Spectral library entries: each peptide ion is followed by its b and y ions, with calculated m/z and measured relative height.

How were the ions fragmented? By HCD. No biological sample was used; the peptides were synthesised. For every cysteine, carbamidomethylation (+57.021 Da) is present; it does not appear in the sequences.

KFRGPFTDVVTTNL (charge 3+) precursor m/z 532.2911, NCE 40
- 475.248 | 100.0 b8++
- 524.782 | 74.0 b9++
- 949.489 | 44.0 b8
- 132.102 | 25.0 y1
- 1048.557 | 18.0 b9
- 246.145 | 10.0 y2
- 574.317 | 10.0 b10++
- 417.735 | 7.0 b7++
- 733.414 | 6.0 b6
- 367.211 | 5.0 b6++
- 432.272 | 4.0 b3
- 834.462 | 4.0 b7
- 1147.626 | 4.0 b10
- 624.840 | 2.0 b11++
- 489.293 | 1.0 b4

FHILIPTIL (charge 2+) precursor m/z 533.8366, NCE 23
- 624.387 | 100.0 b5
- 822.487 | 86.0 b7
- 443.286 | 61.0 y4
- 245.186 | 52.0 y2
- 935.571 | 28.0 b8
- 132.102 | 22.0 y1
- 511.303 | 22.0 b4
- 398.219 | 9.0 b3
- 411.747 | 9.0 b7++
- 468.289 | 8.0 b8++
- 285.135 | 7.0 b2
- 361.223 | 5.0 b6++

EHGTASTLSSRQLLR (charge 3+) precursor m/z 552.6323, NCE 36
- 695.394 | 100.0 y13++
- 267.109 | 19.0 b2
- 666.883 | 18.0 y12++
- 616.359 | 16.0 y11++
- 175.119 | 15.0 y1
- 580.841 | 11.0 y10++
- 324.130 | 4.0 b3
- 529.346 | 3.0 y4
- 537.325 | 3.0 y9++
- 288.203 | 2.0 y2
- 430.259 | 2.0 y7++
- 401.287 | 1.0 y3
- 486.801 | 1.0 y8++